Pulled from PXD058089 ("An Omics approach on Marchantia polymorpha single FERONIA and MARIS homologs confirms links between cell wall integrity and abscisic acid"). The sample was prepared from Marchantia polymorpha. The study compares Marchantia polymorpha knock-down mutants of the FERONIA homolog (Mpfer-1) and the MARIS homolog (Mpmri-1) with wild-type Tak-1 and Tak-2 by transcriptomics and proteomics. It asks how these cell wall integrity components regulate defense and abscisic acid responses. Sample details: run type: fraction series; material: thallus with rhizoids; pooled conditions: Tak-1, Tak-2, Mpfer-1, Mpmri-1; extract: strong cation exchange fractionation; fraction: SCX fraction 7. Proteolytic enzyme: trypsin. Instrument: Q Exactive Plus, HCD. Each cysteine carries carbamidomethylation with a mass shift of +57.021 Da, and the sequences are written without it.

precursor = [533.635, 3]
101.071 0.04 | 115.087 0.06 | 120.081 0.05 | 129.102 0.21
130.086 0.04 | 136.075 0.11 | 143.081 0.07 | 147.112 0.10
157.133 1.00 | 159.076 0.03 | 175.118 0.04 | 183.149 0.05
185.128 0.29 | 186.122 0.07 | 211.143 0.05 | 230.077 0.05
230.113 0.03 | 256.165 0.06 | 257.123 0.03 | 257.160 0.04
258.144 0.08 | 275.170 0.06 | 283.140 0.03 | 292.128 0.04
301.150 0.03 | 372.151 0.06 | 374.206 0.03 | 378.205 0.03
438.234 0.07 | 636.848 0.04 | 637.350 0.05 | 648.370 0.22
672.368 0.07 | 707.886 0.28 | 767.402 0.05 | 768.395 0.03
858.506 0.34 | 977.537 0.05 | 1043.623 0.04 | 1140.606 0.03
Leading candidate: AIAANDGKPLPLYQK (very strong)
Explained intensity: 91%
Bond coverage: 9 of 14
Protein: Uncharacterized protein (AXG93_1615s1000, A0A176VUL2)
Residues the ladder does not order: A1-I2, N5-D6, G7-K8, P9-L10, P11-L12
Peak assignments:
y1: 147.112
y2: 275.170
y3: 438.234
y5: 648.370
y7: 858.506
y9: 1043.623
y11²⁺: 636.848
y12²⁺: 672.368
y13²⁺: 707.886
b2: 185.128
b3: 256.165
y1-H2O: 129.102
y1-NH3: 130.086
y2-H2O: 257.160
y2-NH3: 258.144
a2: 157.133
internal-AA-CO: 115.087
internal-AA: 143.081
internal-PL-CO: 183.149
internal-GK: 186.122
internal-PL: 211.143
internal-ND: 230.077
internal-AAN: 257.123
internal-YQ: 292.128
internal-DGK: 301.150
internal-AAND: 372.151
internal-PLY: 374.206
immonium Q: 101.071
immonium Y: 136.075
y11²⁺ M+1: 637.350